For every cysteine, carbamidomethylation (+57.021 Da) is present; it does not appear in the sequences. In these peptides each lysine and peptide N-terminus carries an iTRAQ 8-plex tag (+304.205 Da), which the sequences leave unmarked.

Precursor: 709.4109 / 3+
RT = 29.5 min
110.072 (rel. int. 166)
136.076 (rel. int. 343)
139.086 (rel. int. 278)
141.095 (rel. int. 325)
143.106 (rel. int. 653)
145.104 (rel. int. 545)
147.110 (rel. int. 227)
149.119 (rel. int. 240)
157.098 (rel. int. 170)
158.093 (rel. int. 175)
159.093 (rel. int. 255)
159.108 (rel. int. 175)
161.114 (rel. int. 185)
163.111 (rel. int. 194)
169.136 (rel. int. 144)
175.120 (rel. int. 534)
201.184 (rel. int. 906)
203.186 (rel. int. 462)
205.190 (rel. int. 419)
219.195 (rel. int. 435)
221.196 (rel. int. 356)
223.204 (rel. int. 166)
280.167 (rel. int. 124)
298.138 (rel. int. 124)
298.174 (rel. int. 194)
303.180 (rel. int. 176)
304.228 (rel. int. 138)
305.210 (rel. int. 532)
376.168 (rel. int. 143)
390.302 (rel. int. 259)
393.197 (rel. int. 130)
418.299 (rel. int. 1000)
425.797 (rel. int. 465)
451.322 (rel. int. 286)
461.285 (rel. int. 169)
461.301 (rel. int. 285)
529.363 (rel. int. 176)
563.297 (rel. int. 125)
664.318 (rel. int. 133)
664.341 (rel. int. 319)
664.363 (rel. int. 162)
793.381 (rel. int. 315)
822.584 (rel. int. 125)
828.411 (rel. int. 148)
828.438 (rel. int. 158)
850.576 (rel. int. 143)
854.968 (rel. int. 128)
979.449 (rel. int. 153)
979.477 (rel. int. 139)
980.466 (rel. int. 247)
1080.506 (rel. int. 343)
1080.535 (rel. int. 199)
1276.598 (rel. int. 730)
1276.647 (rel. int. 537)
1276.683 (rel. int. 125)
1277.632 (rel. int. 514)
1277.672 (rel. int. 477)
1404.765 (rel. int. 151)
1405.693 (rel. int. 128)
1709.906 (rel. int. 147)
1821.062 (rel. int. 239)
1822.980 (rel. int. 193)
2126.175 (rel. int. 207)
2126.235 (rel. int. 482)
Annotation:
m/z 158.093: y1-NH3
m/z 159.093: immonium W
m/z 175.120: y1
m/z 280.167: int(PVT-H2O)
m/z 298.174: int(PVT)
m/z 305.210: whole tag
m/z 376.168: y3-NH3
m/z 390.302: a1
m/z 393.197: y3
m/z 418.299: b1
m/z 425.797: b2^2
m/z 563.297: y5
m/z 664.341: y6
m/z 793.381: y7
m/z 854.968: y12^2
m/z 979.477: y8
m/z 1080.506: y9
m/z 1276.647: y11
m/z 1821.062: b11
Peptide: IKPVTWETGISMR
Posterior probability: 99%
Precursor error: -3.3 ppm | Intensity explained: 33% | Cleavages seen: 10 of 12 | Source protein: Neuropilin (NRP1, A0ABI7ZQS3) | Organism: Felis catus | Order taken from the database: P3-V4, G9-I10

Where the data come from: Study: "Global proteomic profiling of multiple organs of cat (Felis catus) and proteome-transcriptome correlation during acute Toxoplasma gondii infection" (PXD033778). The analysed material came from Felis catus. Proteins were digested with trypsin. Which instrument? TripleTOF 5600.